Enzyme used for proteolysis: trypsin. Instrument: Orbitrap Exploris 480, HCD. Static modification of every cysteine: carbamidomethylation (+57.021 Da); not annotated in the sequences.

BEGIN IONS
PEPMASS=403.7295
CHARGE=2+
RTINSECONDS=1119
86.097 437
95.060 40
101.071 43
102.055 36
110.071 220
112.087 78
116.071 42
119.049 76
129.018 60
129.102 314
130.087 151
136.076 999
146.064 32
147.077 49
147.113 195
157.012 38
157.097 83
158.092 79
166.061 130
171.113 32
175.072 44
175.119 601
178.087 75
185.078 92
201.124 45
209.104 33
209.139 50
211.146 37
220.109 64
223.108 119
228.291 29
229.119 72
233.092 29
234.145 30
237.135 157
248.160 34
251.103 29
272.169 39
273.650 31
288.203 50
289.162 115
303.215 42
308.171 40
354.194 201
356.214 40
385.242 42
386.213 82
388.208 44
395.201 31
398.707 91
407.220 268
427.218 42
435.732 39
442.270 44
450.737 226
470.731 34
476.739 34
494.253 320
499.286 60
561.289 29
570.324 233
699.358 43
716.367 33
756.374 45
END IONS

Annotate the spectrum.
- 147.113: y1 +K
- 248.160: y2 +T
- 442.270: y4 +PP
- 499.286: y5 +G
- 570.324: y6 +A
- 354.194: y7 2+ +H
- 237.135: b2 +VH
- 308.171: b3 +A
- 129.102: y1-H2O
- 130.087: y1-NH3
- 209.139: a2
- 110.071: H immonium

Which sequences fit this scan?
{"VHAGPPTK": "99%"}

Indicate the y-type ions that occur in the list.
y1, y2, y4, y5, y6 and y7.

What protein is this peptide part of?
Eukaryotic translation initiation factor 4E transporter-like (A0A8R2QZT8), residues 80 to 87.

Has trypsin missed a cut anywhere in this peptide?
No, none.